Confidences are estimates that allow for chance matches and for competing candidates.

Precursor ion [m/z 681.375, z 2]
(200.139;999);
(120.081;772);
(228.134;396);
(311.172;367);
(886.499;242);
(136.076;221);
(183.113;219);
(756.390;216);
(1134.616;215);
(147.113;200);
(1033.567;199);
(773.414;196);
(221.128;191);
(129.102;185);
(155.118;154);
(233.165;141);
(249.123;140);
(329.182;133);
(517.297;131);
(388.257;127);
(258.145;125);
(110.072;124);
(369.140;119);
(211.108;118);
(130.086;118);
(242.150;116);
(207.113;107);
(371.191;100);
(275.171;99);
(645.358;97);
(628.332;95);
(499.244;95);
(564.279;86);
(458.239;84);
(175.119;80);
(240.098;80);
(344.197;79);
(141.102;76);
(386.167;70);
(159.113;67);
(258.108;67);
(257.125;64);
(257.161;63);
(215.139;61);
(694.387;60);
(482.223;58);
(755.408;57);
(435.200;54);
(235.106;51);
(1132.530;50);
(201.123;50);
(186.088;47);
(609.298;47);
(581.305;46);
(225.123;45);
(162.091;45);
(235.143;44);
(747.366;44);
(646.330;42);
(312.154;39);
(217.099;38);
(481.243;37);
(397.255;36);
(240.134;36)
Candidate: NLTFIQQELQK
Confidence in the match: very high
Next best: n/a
Mods: none
Elemental formula: C61H100N16O19
Cleavages seen: 9 of 10
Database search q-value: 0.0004
Precursor neutral mass: 1360.735 Da
Residues whose order the peaks leave open: N1-L2
Fragment matches: 200.139 = a(2), 120.081 = immonium F, 228.134 = b(2), 311.172 = b(3)-H2O, 886.499 = y(7), 756.390 = y(6)-NH3, 1134.616 = y(9), 147.113 = y(1), 1033.567 = y(8), 773.414 = y(6), 221.128 = internal TF-CO, 129.102 = y(1)-H2O, 249.123 = internal TF, 329.182 = b(3), 517.297 = y(4), 388.257 = y(3), 258.145 = y(2)-NH3, 211.108 = b(2)-NH3, 130.086 = y(1)-NH3, 242.150 = internal IQ, 371.191 = internal QEL, 275.171 = y(2), 645.358 = y(5), 628.332 = y(5)-NH3, 458.239 = b(4)-H2O, 240.098 = internal QE-H2O, 386.167 = internal QQE, 258.108 = internal QE, 257.125 = internal QQ, 257.161 = y(2)-H2O, 215.139 = internal LT, 755.408 = y(6)-H2O, 312.154 = b(3)-NH3

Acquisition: Organisms in this study: Spodoptera frugiperda and Trichoplusia ni. Sample details: strain: Sf21; material: cells; extract: tryptic peptides, high pH reversed-phase prefractionated; method: MaxQuant Andromeda peak list, HCD FTMS. Peptides were produced with trypsin as the protease. These are deconvoluted peaks, so an ion of higher charge, the precursor included, can appear at its 1+ m/z.